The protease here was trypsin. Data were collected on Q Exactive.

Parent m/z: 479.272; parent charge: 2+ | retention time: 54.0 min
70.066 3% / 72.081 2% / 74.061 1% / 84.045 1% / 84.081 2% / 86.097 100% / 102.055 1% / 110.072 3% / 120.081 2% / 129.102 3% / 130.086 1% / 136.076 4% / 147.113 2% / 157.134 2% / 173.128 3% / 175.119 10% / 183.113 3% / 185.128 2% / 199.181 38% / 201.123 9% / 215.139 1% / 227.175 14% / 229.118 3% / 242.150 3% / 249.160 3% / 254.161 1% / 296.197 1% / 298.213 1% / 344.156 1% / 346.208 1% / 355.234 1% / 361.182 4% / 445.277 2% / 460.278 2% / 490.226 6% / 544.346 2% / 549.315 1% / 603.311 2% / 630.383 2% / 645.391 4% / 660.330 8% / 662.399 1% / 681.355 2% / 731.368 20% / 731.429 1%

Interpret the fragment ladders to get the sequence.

Precursor neutral mass is 956.529 Da (m/z 479.272, charge state 2+).

For the y series, read from the C-terminus and start from water plus a proton (19.018):
y1 175.119: +156.101 = R
y(n) 361.182: +186.063 = a gap consistent with W, or A + D, or E + G
y(n) 490.226: +129.044 = E
y(n) 603.311: +113.085 = L/I
y(n) 660.330: +57.019 = G
y(n) 731.368: +71.038 = A
What remains between the final y ion and the whole peptide (MH+)? 226.17 = a mass that would fit L/I + L/I

The b ions, taken from the N-terminus, build up from a proton (1.007):
b2 227.175: +226.168 = a mass that would fit L/I + L/I
b3 298.213: +71.038 = A
b4 355.234: +57.021 = G

From these steps alone: (226.168 Da)AGLE(186.063 Da)R. Mass does not tell L from I, so L stands for either.

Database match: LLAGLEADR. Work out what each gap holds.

The gap of 226.168 is LL, calculated 226.168.
The gap of 186.063 is AD, calculated 186.064.
The whole peptide comes to 956.529 Da, against 956.529 measured.

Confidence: 99%
Fragment assignments:
ion	m/z
imm L/I	86.097
a2	199.181
y7	731.368
b2	227.175
y1	175.119
y6	660.330
y4	490.226
y3	361.182
int LAG	242.150
int LA-CO	157.134
int LA	185.128
y5	603.311
y3-NH3	344.156
b3	298.213
imm E	102.055
b4	355.234
imm E-H2O	84.045